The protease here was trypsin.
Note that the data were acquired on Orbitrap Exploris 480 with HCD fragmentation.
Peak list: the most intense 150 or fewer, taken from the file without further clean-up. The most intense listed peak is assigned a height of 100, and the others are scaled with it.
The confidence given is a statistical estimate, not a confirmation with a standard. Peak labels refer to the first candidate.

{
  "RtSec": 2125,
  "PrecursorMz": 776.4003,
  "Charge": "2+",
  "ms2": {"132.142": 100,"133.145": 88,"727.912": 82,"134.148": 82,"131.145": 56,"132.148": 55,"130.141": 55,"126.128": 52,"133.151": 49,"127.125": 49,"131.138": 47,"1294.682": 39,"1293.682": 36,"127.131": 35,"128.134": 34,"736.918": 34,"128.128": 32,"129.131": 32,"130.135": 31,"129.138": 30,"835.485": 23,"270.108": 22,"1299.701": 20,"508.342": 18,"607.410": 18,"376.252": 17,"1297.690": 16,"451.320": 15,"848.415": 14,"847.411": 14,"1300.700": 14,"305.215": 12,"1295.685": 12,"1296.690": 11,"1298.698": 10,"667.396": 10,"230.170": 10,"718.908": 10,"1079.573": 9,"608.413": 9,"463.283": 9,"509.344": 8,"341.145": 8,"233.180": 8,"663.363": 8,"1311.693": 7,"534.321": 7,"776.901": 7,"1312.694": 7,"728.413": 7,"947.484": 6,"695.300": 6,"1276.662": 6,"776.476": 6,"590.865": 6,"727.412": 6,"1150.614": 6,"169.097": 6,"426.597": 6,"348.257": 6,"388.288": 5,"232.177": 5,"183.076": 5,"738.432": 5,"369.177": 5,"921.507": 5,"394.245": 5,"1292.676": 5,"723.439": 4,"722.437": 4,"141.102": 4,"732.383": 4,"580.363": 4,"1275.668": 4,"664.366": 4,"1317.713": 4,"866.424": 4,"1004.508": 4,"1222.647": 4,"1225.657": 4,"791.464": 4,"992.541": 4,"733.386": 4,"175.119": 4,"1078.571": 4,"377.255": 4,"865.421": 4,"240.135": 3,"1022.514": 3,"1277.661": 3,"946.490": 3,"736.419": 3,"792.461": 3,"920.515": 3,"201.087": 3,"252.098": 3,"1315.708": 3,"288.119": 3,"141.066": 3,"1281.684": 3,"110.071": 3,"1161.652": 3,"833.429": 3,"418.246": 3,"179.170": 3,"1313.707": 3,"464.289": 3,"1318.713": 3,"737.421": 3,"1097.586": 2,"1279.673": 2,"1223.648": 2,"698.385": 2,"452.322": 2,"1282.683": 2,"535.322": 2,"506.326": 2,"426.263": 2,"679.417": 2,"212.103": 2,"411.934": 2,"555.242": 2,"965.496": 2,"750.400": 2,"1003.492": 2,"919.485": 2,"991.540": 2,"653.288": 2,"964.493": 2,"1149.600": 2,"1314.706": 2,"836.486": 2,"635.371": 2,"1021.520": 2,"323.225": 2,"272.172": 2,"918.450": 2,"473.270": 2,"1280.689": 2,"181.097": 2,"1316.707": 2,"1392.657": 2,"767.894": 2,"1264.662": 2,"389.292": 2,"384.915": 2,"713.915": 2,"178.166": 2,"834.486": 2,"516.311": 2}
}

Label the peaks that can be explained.
* 451.320 = y1 +K[TMTpro]
* 508.342 = y2 +G
* 607.410 = y3 +V
* 722.437 = y4 +D
* 376.252 = b1 +[TMTpro]-A
* 463.283 = b2 +S
* 534.321 = b3 +A
* 663.363 = b4 +E
* 791.464 = y5-H3PO4
* 991.540 = y7-H3PO4
* 1078.571 = y8-H3PO4
* 516.311 = b3-H2O
* 732.383 = b5-H3PO4
* 847.411 = b6-H3PO4
* 348.257 = a1
* 506.326 = a3
* 635.371 = a4
* 727.412 = parent-H3PO4++
* 270.108 = SAE-H2O internal
* 288.119 = SAE internal
* 305.215 = tag ion
* 126.128 = tag reporter
* 127.125 = tag reporter
* 127.131 = tag reporter
* 128.128 = tag reporter
* 128.134 = tag reporter
* 129.131 = tag reporter
* 129.138 = tag reporter
* 130.135 = tag reporter
* 130.141 = tag reporter
* 131.138 = tag reporter
* 131.145 = tag reporter
* 132.142 = tag reporter
* 132.148 = tag reporter
* 133.145 = tag reporter
* 133.151 = tag reporter
* 134.148 = tag reporter
* 377.255 = b1 M+1
* 452.322 = y1 M+1
* 464.289 = b2 M+1
* 509.344 = y2 M+1
* 535.322 = b3 M+1
* 608.413 = y3 M+1
* 664.366 = b4 M+1
* 733.386 = b5-H3PO4 M+1
* 792.461 = y5-H3PO4 M+1
* 848.415 = b6-H3PO4 M+1

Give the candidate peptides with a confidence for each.
1) [TMTpro]-ASAES[Phospho]DVGK[TMTpro] [99%]

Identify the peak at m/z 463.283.
For m/z 463.283, the assignment is b2: the first 2 residues (AS), charge 1+.

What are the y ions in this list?
y1, y2, y3 and y4.

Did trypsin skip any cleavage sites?
Count: 0.

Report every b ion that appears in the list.
b1, b2, b3 and b4.